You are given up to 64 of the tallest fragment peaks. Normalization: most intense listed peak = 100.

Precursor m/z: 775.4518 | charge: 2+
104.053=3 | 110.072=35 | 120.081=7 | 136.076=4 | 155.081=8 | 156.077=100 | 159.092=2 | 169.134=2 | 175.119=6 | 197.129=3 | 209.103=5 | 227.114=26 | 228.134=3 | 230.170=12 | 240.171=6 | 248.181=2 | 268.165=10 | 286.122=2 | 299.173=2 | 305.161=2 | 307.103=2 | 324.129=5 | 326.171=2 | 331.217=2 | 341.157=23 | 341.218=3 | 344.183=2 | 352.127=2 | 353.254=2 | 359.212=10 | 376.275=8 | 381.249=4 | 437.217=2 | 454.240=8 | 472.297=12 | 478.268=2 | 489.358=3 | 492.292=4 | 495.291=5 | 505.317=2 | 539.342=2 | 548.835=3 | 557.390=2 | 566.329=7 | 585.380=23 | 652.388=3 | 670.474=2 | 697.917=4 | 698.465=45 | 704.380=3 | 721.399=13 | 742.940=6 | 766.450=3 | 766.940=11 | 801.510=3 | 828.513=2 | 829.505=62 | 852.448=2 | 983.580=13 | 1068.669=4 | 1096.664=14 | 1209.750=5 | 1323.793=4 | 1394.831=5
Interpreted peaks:
104.053 → imm(M)
110.072 → imm(H)
155.081 → internal-PG
156.077 → y1
209.103 → y2-18
227.114 → y2
228.134 → internal-IN
230.170 → whole tag
268.165 → internal-PGL
286.122 → internal-MPG
299.173 → internal-INA
324.129 → y3-17
331.217 → a1
341.157 → y3
341.218 → internal-LIN
359.212 → b1
381.249 → internal-PGLI
437.217 → y4-17
454.240 → y4
472.297 → b2
495.291 → internal-PGLIN
557.390 → a3
566.329 → internal-PGLINA
585.380 → b3
670.474 → a4
698.465 → b4
721.399 → y7
766.450 → precursor-18^2+
766.940 → precursor-17^2+
801.510 → a5
829.505 → b5
983.580 → b7
1068.669 → a8
1096.664 → b8
1209.750 → b9
1323.793 → b10
1394.831 → b11
Top hit: (+229.16)-ELLLMPGLINAH
Confidence: 99%
Mods: a TMT 6/10/11-plex tag on the N-terminus | Precursor mass error: -0.7 ppm | From protein: 5-methylthioadenosine/S-adenosylhomocysteine deaminase (mtaD, A0ABX6NE26) | Organism: Oceanidesulfovibrio marinus | Observed mass: 1548.889 Da | Residues whose order the peaks leave open: P6-G7

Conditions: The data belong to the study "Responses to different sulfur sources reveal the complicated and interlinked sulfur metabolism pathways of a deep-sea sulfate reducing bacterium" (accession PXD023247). Taxon: Oceanidesulfovibrio marinus. Recorded for this sample: run type: fraction series; strain: CS1; material: cells. Digestion protease: trypsin. Precursors were fragmented using HCD; instrument: Q Exactive Plus.